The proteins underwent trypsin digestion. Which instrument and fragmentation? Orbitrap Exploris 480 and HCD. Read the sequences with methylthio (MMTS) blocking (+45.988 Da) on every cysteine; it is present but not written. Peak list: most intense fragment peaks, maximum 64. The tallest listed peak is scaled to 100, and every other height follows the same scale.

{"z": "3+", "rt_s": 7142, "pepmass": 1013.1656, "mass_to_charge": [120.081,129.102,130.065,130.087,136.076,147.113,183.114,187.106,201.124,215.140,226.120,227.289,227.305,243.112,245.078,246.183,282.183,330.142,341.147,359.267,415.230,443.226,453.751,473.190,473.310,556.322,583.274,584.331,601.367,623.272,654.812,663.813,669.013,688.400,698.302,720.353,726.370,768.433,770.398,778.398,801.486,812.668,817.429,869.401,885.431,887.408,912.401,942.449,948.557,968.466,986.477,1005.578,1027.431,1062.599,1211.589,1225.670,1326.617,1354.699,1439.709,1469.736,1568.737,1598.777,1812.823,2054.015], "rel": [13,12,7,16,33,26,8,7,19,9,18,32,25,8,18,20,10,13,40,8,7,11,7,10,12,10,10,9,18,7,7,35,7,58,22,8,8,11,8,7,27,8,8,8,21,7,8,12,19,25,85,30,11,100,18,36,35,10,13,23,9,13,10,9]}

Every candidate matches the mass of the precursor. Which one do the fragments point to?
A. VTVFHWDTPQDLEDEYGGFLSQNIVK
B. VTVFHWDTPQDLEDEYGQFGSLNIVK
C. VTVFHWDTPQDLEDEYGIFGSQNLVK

Candidate A.

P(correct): 90%
Peak annotations:
m/z 120.08: immonium F
m/z 129.10: y1-H2O
m/z 130.09: y1-NH3
m/z 136.08: immonium Y
m/z 147.11: y1
m/z 183.11: b2-H2O
m/z 201.12: b2
m/z 226.12: internal PQ
m/z 243.11: internal QN
m/z 245.08: internal ED
m/z 246.18: y2
m/z 282.18: b3-H2O
m/z 330.14: internal SQN
m/z 341.15: internal PQD
m/z 359.27: y3
m/z 443.23: internal LSQN
m/z 473.19: internal DLED
m/z 473.31: y4
m/z 583.27: internal PQDLE
m/z 601.37: y5
m/z 654.81: b11-H2O++
m/z 663.81: b11++
m/z 688.40: y6
m/z 698.30: internal PQDLED
m/z 720.35: b12++
m/z 726.37: y13-H2O++
m/z 770.40: b6
m/z 801.49: y7
m/z 885.43: b7
m/z 948.56: y8
m/z 968.47: b8-H2O
m/z 986.48: b8
m/z 1005.58: y9
m/z 1062.60: y10
m/z 1211.59: b10
m/z 1225.67: y11
m/z 1326.62: b11
m/z 1354.70: y12
m/z 1439.71: b12
m/z 1469.74: y13
m/z 1568.74: b13
m/z 1598.78: y14
m/z 1812.82: b15